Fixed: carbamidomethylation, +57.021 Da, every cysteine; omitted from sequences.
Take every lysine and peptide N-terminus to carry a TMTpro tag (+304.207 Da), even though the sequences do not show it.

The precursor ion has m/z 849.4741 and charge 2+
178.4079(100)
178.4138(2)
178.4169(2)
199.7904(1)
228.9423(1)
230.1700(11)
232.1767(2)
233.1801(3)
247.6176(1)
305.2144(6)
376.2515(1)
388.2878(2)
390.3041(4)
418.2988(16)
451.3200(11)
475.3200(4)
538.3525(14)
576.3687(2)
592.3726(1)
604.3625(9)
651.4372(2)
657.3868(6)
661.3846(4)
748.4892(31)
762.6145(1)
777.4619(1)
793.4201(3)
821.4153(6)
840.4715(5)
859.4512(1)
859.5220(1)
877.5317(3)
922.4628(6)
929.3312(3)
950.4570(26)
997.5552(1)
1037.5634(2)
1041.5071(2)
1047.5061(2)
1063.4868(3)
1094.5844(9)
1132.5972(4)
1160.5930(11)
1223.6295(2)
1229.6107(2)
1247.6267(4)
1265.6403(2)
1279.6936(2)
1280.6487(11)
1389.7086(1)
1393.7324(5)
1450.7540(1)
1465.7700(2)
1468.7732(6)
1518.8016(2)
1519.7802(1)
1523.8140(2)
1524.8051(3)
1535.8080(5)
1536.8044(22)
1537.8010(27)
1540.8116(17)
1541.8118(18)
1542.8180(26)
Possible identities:
1. LGEGCEPISK (confidence 99%)
Chemical formula: C61[13C]14H126N14[15N]4O23S; Theoretical neutral mass: 1696.9315 Da; Mass error: +1.3 ppm; Intensity explained: 41%; Backbone bonds with an ion: 9 of 9; Source protein: tRNA methyltransferase 10 homolog A (TRMT10A, Q8TBZ6); Location: 33-42; Measured neutral mass: 1696.934 Da; Order not shown by the fragments: none
Ions assigned:
- 305.2144: whole tag
- 390.3041: a1
- 418.2988: b1
- 451.3200: y1
- 475.3200: b2
- 538.3525: y2
- 576.3687: a3
- 604.3625: b3
- 651.4372: y3
- 661.3846: b4
- 748.4892: y4
- 793.4201: a5
- 821.4153: b5
- 840.4715: parent-H2O++
- 859.5220: y5-H2O
- 877.5317: y5
- 922.4628: a6
- 950.4570: b6
- 1037.5634: y6
- 1047.5061: b7
- 1094.5844: y7
- 1132.5972: a8
- 1160.5930: b8
- 1223.6295: y8
- 1229.6107: b9-H2O
- 1247.6267: b9
- 1280.6487: y9

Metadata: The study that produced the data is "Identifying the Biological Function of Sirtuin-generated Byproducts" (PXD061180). Sample organism: Homo sapiens. Protease for the digest: trypsin. Mass spectrometer Orbitrap Fusion Lumos, fragmentation HCD.